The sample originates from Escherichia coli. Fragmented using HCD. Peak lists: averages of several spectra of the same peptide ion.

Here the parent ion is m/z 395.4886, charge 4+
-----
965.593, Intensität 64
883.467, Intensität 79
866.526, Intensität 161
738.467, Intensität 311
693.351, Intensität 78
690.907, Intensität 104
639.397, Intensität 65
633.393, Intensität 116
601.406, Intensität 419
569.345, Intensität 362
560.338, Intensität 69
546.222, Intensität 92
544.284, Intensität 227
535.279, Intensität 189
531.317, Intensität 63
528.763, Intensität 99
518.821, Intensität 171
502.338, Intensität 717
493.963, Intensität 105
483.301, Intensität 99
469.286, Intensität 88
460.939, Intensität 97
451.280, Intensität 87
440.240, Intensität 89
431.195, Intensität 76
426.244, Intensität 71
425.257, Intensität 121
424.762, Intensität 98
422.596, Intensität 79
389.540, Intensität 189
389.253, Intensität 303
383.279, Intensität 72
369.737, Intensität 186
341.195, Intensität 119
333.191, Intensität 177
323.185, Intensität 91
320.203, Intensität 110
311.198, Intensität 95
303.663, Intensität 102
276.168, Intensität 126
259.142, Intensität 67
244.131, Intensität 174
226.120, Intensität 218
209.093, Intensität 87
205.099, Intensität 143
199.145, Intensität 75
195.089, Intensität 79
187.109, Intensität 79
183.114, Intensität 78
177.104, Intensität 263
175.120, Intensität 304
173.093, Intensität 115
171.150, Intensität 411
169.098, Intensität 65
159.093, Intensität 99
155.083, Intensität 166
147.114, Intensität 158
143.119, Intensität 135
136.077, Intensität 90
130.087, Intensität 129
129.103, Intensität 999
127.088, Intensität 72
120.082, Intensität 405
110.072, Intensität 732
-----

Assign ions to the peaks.
175.120 is y1, 276.168 is y2, 389.253 is y3, 502.338 is y4, 601.406 is y5, 738.467 is y6, 369.737 is y6++, 866.526 is y7, 965.593 is y8, 483.301 is y8++, 518.821 is y9++, 569.345 is y10++, 633.393 is y11++, 422.596 is y11+++, 690.907 is y12++, 460.939 is y12+++, 493.963 is y13+++, 199.145 is b2, 259.142 is y2-NH3, 424.762 is y7-H2O++, 425.257 is y7-NH3++, 560.338 is y10-H2O++, 171.150 is a2, 155.083 is int. TA-H2O, 173.093 is int. TA, 244.131 is int. DK, 110.072 is H immonium

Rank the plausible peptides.
VVDKTAVQHVILTR, 0.99

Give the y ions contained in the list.
y1, y2, y3, y4, y5, y6, y7, y8, y9, y10, y11, y12 and y13.

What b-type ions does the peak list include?
b2.

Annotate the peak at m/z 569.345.
At m/z 569.345 the ion is y10++, which denotes the last 10 residues (TAVQHVILTR), charge 2+.

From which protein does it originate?
Long-chain-fatty-acid--CoA ligase (fadD, P69451), residues 138 to 151.